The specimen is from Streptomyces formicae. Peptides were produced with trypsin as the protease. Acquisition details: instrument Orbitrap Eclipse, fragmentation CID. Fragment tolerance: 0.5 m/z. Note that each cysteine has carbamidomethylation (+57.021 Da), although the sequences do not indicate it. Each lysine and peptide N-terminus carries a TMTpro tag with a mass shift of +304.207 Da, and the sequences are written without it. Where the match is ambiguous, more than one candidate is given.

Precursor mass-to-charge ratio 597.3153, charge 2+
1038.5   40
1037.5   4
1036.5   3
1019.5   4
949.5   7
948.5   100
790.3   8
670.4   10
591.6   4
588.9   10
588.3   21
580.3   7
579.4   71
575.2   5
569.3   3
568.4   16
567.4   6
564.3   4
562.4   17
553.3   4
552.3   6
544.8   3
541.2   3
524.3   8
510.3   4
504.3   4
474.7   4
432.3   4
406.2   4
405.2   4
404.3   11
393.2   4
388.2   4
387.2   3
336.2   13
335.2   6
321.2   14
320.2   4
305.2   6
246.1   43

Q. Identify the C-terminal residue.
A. Arginine, written R.

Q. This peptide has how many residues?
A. 7 residues.

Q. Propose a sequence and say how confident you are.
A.
- VHEYDAR | 0.95

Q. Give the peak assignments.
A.
| m/z | ion |
|---|---|
| 246.1 | y2 +AR |
| 524.3 | y4 +YD |
| 790.3 | y6 +HE |
| 404.3 | b1 +V |
| 541.2 | b2 +H |
| 670.4 | b3 +E |
| 948.5 | b5 +YD |
| 1019.5 | b6 +A |
| 588.3 | p-H2O++ |
| 405.2 | b1 13C |
| 949.5 | b5 13C |

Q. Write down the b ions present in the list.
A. b1, b2, b3, b5 and b6.